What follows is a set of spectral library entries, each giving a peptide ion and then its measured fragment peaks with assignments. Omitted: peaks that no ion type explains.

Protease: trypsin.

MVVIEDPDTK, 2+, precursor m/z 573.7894
84.081	2	imm K-NH3
86.096	19	imm L/I
104.053	27	imm M
129.102	6	y1-H2O
171.149	6	int(VV-CO)
185.164	19	int(VI-CO)
199.143	1	int(VV)
203.121	100	a2
213.088	2	int(DP)
213.159	7	int(VI)
230.151	2	y2-H2O
231.116	59	b2
248.161	22	y2
314.133	2	int(PDT)
330.184	13	b3
342.202	1	int(VIE)
358.158	1	int(IED)
363.185	2	y3
442.230	3	y4-H2O
460.240	52	y4
686.297	2	y6-H2O
704.308	17	y6
817.394	18	y7
916.456	23	y8
Match confidence: 99%

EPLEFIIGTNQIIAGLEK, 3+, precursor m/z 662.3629
147.116	2	y1
199.181	3	int(II-CO)
209.092	6	b2-H2O
211.145	3	int(PL)
215.140	3	int(LE-CO)
216.098	3	int(TN)
227.176	2	int(II)
242.149	9	int(QI)
243.135	22	int(LE)
258.145	10	y2-H2O
261.160	4	int(FI)
276.156	11	y2
277.117	4	int(EF)
300.157	3	int(GLE)
322.176	4	b3-H2O
340.187	8	b3
355.233	4	int(QII)
356.191	3	int(NQI)
371.191	8	int(AGLE)
389.237	4	y3
390.200	11	int(LEF)
401.178	5	int(GTNQ)
427.262	2	y8-H2O++
446.258	22	y4
451.217	33	b4-H2O
469.231	6	b4
484.274	4	y9-H2O++
487.252	8	int(PLEF)
503.284	3	int(LEFI)
517.294	49	y5
588.298	2	a5
598.282	30	b5-H2O
600.337	6	int(PLEFI)
616.293	12	b5
630.378	100	y6
701.381	6	a6
711.368	19	b6-H2O
713.423	3	int(PLEFII)
729.378	30	b6
743.461	48	y7
824.443	5	b7-H2O
842.463	17	b7
854.510	4	y8-NH3
871.500	5	y16-NH3++
871.532	12	y8
899.499	3	b8
982.511	4	b9-H2O
985.570	5	y9
1000.528	4	b9
1126.623	5	y11-NH3
1143.640	3	y11
1242.625	5	b11
Match confidence: 99%

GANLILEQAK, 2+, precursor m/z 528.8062
84.045	11	imm E-H2O
84.081	14	imm K-NH3
86.096	100	imm L/I
87.055	67	imm N
101.071	27	a2
102.055	3	imm E
129.065	21	b2
129.102	33	y1-H2O
130.086	5	y1-NH3
147.113	15	y1
199.181	10	int(LI-CO)
200.139	15	y2-H2O
215.139	14	int(LE-CO)
218.150	5	y2
227.175	5	int(LI)
228.134	10	int(NL)
243.109	45	b3
243.134	18	int(LE)
328.198	21	y3-H2O
329.182	5	y3-NH3
346.208	4	y3
356.193	15	b4
371.190	4	int(LEQ)
457.239	5	y4-H2O
475.249	17	y4
588.334	45	y5
701.421	35	y6
Match confidence: 99%